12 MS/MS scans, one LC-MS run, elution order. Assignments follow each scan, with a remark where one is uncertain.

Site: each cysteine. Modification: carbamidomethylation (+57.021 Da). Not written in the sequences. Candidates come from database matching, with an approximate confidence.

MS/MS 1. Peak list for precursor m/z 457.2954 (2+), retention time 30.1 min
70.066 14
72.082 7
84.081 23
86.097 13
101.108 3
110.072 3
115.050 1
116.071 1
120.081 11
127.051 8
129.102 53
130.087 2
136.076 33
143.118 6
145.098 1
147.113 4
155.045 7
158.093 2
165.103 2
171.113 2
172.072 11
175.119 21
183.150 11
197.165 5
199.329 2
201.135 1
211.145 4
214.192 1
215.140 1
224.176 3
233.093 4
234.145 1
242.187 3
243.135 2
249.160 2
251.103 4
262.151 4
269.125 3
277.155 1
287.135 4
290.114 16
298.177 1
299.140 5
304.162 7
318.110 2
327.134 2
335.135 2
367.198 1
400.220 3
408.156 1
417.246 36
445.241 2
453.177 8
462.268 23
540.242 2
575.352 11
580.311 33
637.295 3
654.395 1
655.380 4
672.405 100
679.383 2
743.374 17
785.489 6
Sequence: KLPISSIR (prob. 99%)
Peak identities: 70.07 immonium P | 84.08 immonium K-NH3 | 86.10 immonium L/I | 101.11 a1 | 158.09 y1-NH3 | 175.12 y1 | 214.19 a2 | 224.18 b2-H2O | 242.19 b2 | 298.18 int PIS | 445.24 y4-NH3 | 462.27 y4 | 575.35 y5 | 654.40 y6-H2O | 655.38 y6-NH3 | 672.41 y6 | 785.49 y7

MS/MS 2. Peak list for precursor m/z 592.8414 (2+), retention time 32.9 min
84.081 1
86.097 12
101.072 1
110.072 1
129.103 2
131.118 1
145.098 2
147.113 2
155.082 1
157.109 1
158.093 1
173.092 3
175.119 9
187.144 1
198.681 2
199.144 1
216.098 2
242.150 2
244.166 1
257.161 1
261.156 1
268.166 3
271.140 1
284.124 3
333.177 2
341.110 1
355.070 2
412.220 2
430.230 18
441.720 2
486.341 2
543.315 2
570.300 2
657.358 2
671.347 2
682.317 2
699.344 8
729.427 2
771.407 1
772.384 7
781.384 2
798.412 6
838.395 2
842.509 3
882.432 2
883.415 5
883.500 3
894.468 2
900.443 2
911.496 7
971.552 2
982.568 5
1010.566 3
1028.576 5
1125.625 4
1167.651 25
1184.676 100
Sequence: RGEINEVLVR (prob. 99%)
Peak identities: 86.10 immonium L/I | 157.11 y1-H2O | 158.09 y1-NH3 | 175.12 y1 | 257.16 y2-NH3 | 486.34 y4 | 570.30 b5 | 671.35 a6 | 682.32 b6-NH3 | 699.34 b6 | 729.43 y6 | 781.38 b7-NH3 | 798.41 b7 | 842.51 y7 | 883.50 a8 | 894.47 b8-NH3 | 911.50 b8 | 971.55 y8 | 982.57 a9 | 1010.57 b9 | 1028.58 y9 | 1184.68 parent

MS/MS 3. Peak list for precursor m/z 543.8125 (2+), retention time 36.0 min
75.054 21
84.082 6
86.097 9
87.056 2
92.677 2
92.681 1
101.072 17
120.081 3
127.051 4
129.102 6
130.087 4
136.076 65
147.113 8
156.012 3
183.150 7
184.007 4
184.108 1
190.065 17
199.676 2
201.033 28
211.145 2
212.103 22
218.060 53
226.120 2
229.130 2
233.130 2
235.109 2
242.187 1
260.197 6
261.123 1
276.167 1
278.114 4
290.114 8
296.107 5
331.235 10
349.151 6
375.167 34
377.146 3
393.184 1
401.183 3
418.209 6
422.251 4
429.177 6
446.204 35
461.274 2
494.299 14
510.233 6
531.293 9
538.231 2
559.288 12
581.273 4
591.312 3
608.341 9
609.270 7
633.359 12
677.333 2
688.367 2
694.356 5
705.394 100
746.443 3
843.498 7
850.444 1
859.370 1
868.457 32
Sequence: GSVPITASLNK (prob. 85%)
Peak identities: 84.08 immonium K-NH3 | 86.10 immonium L/I | 87.06 immonium N | 127.05 b2-H2O | 129.10 y1-H2O | 130.09 y1-NH3 | 147.11 y1 | 226.12 b3-H2O | 422.25 y8 2+ | 461.27 y4 | 608.34 b7-H2O | 633.36 y6 | 746.44 y7 | 843.50 y8
Likely also present: GCYPNYALK/2 at m/z 543.26, with 218.06 b2 | 260.20 y2 | 331.24 y3 | 494.30 y4 | 705.39 y6 | 868.46 y7

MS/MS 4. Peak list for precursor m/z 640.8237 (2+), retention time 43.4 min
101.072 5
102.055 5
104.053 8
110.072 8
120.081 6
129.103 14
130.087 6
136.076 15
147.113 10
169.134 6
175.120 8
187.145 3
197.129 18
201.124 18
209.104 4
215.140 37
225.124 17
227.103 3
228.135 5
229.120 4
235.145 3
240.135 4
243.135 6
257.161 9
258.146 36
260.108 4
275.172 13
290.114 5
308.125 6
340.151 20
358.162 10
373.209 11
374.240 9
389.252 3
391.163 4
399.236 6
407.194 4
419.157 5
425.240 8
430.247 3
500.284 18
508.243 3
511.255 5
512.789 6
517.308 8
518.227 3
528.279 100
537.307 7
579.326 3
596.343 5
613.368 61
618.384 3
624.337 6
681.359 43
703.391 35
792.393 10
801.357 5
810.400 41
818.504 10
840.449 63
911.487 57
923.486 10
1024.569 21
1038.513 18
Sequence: ELDIEGSYVQK (prob. 99%)
Peak identities: 101.07 immonium Q | 102.06 a1 | 129.10 y1-H2O | 130.09 y1-NH3 | 136.08 immonium Y | 147.11 y1 | 215.14 a2 | 225.12 b2-H2O | 243.14 b2 | 257.16 y2-H2O | 258.15 y2-NH3 | 275.17 y2 | 290.11 int GSY-H2O | 308.13 int GSY | 340.15 b3-H2O | 358.16 b3 | 374.24 y3 | 407.19 int GSYV | 537.31 y4 | 624.34 y5 | 681.36 y6 | 792.39 y7-H2O | 810.40 y7 | 923.49 y8 | 1038.51 y9
Likely also present: SGIIAHWQTLR/2 at m/z 641.36, with 175.12 y1 | 389.25 y3 | 517.31 y4 | 579.33 b6 | 703.39 y5 | 840.45 y6 | 911.49 y7 | 1024.57 y8

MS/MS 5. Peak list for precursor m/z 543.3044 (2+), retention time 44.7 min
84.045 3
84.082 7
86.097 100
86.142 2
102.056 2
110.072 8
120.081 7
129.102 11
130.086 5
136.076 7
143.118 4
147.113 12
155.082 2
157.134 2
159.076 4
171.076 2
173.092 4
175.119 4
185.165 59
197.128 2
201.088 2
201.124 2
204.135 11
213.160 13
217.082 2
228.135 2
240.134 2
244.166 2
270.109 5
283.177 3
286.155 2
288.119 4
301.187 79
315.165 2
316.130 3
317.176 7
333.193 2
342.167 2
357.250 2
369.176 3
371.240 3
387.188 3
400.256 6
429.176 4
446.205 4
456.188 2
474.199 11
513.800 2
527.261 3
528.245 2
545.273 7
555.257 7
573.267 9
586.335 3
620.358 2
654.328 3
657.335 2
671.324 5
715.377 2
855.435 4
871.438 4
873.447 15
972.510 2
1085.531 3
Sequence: LVGTEWVPGK (prob. 65%); alternatively IVGTEWVPGK (prob. 30%)
The sequence fits with Ile and with Leu.
Peak identities, assuming the first: 84.05 immonium E-H2O | 84.08 immonium K-NH3 | 86.10 immonium L/I | 102.06 immonium E | 129.10 y1-H2O | 130.09 y1-NH3 | 147.11 y1 | 155.08 int PG | 159.08 int GT | 185.17 a2 | 197.13 int VP | 204.14 y2 | 213.16 b2 | 270.11 int GTE-H2O | 283.18 y3-H2O | 286.16 int WV | 288.12 int GTE | 301.19 y3 | 316.13 int EW | 387.19 int VGTE | 400.26 y4 | 474.20 int GTEW | 586.34 y5 | 715.38 y6 | 855.44 y8-H2O | 873.45 y8 | 972.51 y9

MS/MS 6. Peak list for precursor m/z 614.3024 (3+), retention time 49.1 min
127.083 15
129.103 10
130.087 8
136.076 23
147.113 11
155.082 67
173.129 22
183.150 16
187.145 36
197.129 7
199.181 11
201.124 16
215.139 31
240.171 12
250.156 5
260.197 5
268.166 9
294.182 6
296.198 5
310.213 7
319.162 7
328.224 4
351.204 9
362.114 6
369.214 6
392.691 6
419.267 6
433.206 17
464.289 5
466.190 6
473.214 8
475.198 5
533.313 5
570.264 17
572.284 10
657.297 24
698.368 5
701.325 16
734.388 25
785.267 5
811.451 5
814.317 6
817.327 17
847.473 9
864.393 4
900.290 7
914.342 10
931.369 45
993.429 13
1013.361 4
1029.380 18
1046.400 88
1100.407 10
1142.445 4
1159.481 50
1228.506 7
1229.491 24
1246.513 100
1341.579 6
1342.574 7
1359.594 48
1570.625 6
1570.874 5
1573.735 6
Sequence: GPITLLSLDNCSHNGDK (prob. 99%)
Peak identities: 129.10 y1-H2O | 130.09 y1-NH3 | 147.11 y1 | 155.08 b2 | 173.13 int LS-CO | 187.15 int IT-CO | 197.13 int IT-H2O | 201.12 int LS | 215.14 int IT | 240.17 a3 | 250.16 b3-H2O | 268.17 b3 | 310.21 int ITL-H2O | 319.16 y3 | 328.22 int ITL | 351.20 b4-H2O | 362.11 int NCS | 369.21 b4 | 433.21 y4 | 464.29 b5-H2O | 466.19 y8 2+ | 570.26 y5 | 657.30 y6 | 817.33 y7 | 914.34 y8-NH3 | 931.37 y8 | 1029.38 y9-NH3 | 1046.40 y9 | 1142.45 y10-NH3 | 1159.48 y10 | 1228.51 y11-H2O | 1229.49 y11-NH3 | 1246.51 y11 | 1341.58 y12-H2O | 1342.57 y12-NH3 | 1359.59 y12 | 1573.74 y14
Likely also present: ATYHVEYEISNCIIK/3 at m/z 613.97, with 260.20 y2 | 473.21 b4 | 533.31 y4 | 572.28 b5 | 701.33 b6 | 734.39 y6 | 847.47 y7 | 864.39 b7 | 993.43 b8

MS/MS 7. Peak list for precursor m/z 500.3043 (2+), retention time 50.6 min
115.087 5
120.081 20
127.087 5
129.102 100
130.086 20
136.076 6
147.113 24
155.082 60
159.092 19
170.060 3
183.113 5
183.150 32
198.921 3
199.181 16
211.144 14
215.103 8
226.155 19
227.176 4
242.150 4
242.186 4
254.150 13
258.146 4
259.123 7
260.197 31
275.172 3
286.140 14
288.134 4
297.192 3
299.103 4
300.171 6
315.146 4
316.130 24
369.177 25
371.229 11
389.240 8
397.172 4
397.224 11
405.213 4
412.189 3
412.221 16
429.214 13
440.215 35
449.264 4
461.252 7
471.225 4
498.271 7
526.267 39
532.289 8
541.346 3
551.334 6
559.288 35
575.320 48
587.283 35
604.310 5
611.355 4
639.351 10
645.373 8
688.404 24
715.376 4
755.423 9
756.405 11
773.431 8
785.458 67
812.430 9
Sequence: LLQIAWQK (prob. 90%)
Peak identities: 129.10 y1-H2O | 130.09 y1-NH3 | 147.11 y1 | 159.09 immonium W | 199.18 a2 | 227.18 b2 | 258.15 y2-NH3 | 275.17 y2 | 461.25 y3 | 532.29 y4 | 645.37 y5 | 756.41 y6-NH3 | 773.43 y6

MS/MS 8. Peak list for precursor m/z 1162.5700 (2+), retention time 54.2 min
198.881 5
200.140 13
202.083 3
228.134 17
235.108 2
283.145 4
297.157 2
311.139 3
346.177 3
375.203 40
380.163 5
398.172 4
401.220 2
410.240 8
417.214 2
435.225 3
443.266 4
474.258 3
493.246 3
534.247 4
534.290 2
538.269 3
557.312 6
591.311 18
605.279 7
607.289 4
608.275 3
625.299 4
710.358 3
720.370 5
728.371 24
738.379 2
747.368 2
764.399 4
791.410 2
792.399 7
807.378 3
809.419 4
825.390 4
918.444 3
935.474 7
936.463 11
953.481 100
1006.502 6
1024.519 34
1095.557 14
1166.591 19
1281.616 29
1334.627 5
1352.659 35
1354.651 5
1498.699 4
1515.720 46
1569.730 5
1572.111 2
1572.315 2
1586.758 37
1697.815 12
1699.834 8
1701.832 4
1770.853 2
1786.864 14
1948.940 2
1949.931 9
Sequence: NLFYSLAYADAAAPQHGNATTK (prob. 99%)
Peak identities: 200.14 a2 | 228.13 b2 | 235.11 int AY | 283.15 int FY-CO | 297.16 int APQ | 311.14 int FY | 375.20 b3 | 380.16 int FYS-H2O | 398.17 int FYS | 435.23 int YSLA | 534.29 y5 | 538.27 b4 | 591.31 y6 | 605.28 int PQHGNA | 607.29 b5-H2O | 608.28 b5-NH3 | 625.30 b5 | 710.36 y7-H2O | 720.37 b6-H2O | 728.37 y7 | 738.38 b6 | 791.41 b7-H2O | 792.40 b7-NH3 | 809.42 b7 | 935.47 y9-H2O | 936.46 y9-NH3 | 953.48 y9 | 1006.50 y10-H2O | 1024.52 y10 | 1095.56 y11 | 1166.59 y12 | 1281.62 y13 | 1352.66 y14 | 1498.70 y15-NH3 | 1515.72 y15 | 1569.73 y16-NH3 | 1586.76 y16 | 1699.83 y17 | 1786.86 y18 | 1949.93 y19

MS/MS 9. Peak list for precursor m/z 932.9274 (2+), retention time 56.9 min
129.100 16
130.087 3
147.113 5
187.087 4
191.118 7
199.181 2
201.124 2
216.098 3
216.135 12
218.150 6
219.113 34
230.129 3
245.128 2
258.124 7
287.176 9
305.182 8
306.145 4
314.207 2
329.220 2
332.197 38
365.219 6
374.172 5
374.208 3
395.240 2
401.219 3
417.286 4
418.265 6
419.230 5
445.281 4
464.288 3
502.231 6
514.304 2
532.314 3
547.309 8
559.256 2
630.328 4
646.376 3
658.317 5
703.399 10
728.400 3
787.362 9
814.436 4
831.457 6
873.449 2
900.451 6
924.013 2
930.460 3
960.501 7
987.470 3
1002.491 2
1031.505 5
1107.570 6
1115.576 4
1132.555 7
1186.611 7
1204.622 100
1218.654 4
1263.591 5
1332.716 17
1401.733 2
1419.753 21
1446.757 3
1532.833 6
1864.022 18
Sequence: AWNTEMTTSDTYVFAK (prob. 90%)
Peak identities: 130.09 y1-NH3 | 147.11 y1 | 201.12 y2-NH3 | 218.15 y2 | 230.13 a2 | 258.12 b2 | 365.22 y3 | 464.29 y4 | 728.40 y6 | 930.46 y8 | 1031.51 y9 | 1132.56 y10 | 1263.59 y11

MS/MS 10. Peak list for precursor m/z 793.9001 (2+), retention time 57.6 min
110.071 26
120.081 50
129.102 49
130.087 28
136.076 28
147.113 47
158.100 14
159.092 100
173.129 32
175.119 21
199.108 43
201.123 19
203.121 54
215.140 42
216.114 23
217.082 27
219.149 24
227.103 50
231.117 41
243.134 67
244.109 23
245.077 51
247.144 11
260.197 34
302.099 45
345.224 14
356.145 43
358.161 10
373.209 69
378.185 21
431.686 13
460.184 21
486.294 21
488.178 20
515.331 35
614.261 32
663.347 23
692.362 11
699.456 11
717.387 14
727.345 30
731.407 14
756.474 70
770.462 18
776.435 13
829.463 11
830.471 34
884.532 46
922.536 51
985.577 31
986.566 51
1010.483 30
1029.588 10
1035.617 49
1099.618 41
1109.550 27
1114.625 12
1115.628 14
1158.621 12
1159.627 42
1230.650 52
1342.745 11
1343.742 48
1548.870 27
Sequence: DEGWLSEHM[Oxidation]LILK (prob. 99%)
Peak identities: 110.07 immonium H | 129.10 y1-H2O | 130.09 y1-NH3 | 147.11 y1 | 159.09 immonium W | 217.08 a2 | 245.08 b2 | 260.20 y2 | 302.10 b3 | 460.18 a4 | 488.18 b4 | 663.35 y11-NH3 2+ | 770.46 y6 | 922.54 y8-CH4SO | 1035.62 y9-CH4SO | 1099.62 y9

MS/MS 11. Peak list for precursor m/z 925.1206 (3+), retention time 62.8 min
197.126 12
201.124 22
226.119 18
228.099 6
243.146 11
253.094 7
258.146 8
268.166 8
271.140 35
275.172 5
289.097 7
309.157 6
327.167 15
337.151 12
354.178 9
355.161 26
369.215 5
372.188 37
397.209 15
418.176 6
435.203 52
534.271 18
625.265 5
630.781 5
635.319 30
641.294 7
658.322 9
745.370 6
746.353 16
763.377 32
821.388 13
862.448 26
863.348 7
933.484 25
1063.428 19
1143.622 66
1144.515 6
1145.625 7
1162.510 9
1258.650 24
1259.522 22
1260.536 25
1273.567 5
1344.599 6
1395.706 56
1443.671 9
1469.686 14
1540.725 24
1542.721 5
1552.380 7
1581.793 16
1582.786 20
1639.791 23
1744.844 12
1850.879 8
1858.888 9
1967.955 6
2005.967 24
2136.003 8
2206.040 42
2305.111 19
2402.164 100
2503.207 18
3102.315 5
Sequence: GNVTPVAEFNYWHDPLAVQTVCQK (prob. 98%)
Peak identities: 201.12 int VT | 243.15 a3 | 253.09 int HD | 258.15 y2-NH3 | 268.17 int PVA | 271.14 b3 | 275.17 y2 | 289.10 int CQ | 309.16 y5-H2O 2+ | 354.18 b4-H2O | 355.16 b4-NH3 | 369.22 int TPVA | 372.19 b4 | 397.21 int PVAE | 418.18 y3-NH3 | 435.20 y3 | 534.27 y4 | 635.32 y5 | 658.32 int PVAEFN | 745.37 y6-H2O | 746.35 y6-NH3 | 763.38 y6 | 862.45 y7 | 933.48 y8 | 1143.62 y10 | 1258.65 y11 | 1395.71 y12 | 1581.79 y13 | 1582.79 y13 iso1 | 1744.84 y14 | 1858.89 y15 | 2005.97 y16 | 2206.04 y18 | 2305.11 y19 | 2402.16 y20 | 2503.21 y21

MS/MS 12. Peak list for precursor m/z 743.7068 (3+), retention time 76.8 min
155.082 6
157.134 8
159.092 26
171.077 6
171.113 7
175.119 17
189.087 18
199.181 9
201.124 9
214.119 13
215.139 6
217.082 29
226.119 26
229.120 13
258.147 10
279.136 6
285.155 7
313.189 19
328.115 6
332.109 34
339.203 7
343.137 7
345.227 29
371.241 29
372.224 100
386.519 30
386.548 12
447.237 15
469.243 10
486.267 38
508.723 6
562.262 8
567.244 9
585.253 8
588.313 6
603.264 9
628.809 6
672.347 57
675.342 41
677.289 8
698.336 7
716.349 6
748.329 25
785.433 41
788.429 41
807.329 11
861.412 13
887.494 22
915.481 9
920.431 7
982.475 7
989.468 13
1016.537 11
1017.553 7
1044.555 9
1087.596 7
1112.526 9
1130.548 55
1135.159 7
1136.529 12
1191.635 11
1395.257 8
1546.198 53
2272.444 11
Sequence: SEDLTGILNGVDTEIWNPQK (prob. 90%)
Peak identities: 159.09 immonium W | 171.11 int GI | 189.09 a2 | 201.12 int DL-CO | 215.14 int LT | 217.08 b2 | 226.12 int PQ | 229.12 int DL | 258.15 y2-NH3 | 285.16 int LNG | 332.11 b3 | 372.22 y3 | 469.24 y4-NH3 | 486.27 y4 | 585.25 b6-H2O | 603.26 b6 | 672.35 y5 | 698.34 b7-H2O | 716.35 b7 | 785.43 y6 | 982.48 b10-H2O | 1130.55 y9

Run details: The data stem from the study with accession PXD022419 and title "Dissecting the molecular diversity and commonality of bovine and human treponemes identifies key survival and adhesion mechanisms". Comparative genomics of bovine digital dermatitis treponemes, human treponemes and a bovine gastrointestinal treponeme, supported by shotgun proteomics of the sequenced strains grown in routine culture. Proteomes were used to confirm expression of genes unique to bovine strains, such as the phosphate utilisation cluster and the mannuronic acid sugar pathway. Experimental condition: organism: Treponema phagedenis; material: cell pellet. The sample was digested using trypsin. Note that the instrument was Q Exactive.